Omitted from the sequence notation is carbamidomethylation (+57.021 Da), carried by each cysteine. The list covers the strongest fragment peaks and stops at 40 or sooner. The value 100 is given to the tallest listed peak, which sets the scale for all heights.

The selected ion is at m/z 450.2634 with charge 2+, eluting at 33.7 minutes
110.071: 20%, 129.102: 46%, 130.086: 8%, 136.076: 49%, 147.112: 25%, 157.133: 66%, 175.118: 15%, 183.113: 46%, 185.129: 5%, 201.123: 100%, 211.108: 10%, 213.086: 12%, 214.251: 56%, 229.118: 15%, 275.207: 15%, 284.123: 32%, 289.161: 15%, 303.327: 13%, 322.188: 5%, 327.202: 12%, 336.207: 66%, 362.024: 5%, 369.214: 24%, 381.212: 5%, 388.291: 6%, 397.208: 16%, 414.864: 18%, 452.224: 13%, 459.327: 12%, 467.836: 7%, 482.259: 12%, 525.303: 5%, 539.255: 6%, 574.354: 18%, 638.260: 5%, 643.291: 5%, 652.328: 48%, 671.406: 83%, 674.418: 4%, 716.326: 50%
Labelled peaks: y1 +K at 147.11, y2 +K at 275.21, y3 +I at 388.29, y4 +A at 459.33, y5 +D at 574.35, y6 +P at 671.41, y6 2+ at 336.21, b2 +EV at 229.12, y1-H2O at 129.10, y1-NH3 at 130.09, y6-H2O 2+ at 327.20, b2-H2O at 211.11, a2 at 201.12, PDA internal at 284.12, PDAI internal at 397.21, PDAIK internal at 525.30
Call: EVPDAIKK
Confidence in the match: 0.99
Mods: none; Formula: C40H70N10O13; Error: -0.2 ppm; Matched intensity: 48%; From protein: Small ribosomal subunit protein uS5 (rpsE, B9L6L6); Observed mass: 898.512 Da

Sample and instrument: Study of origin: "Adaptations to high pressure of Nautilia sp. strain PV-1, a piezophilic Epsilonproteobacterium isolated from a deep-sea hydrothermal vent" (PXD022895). Sample origin: Nautilia sp. PV-1. The study examines how hydrostatic pressure affects protein expression in a piezophilic, thermophilic, chemolithoautotrophic deep-sea vent bacterium. Cells were grown in a high-pressure continuous culture at high pressure (20 MPa) and low pressure, and in low-pressure batch culture, and compared by label-free spectral-counting proteomics with two biological and two technical replicates. Cells lysed in Laemmli buffer with sonication and urea, SDS-PAGE gel bands trypsin-digested, peptides desalted on a precolumn and separated on a 75 µm nano column; label-free spectral counting on Q Exactive HF with nanoelectrospray. Recorded for this sample: strain: PV-1; material: cells; genome: NZ_CP026530. Digestion of the proteins employed trypsin. Acquisition instrument: Q Exactive HF.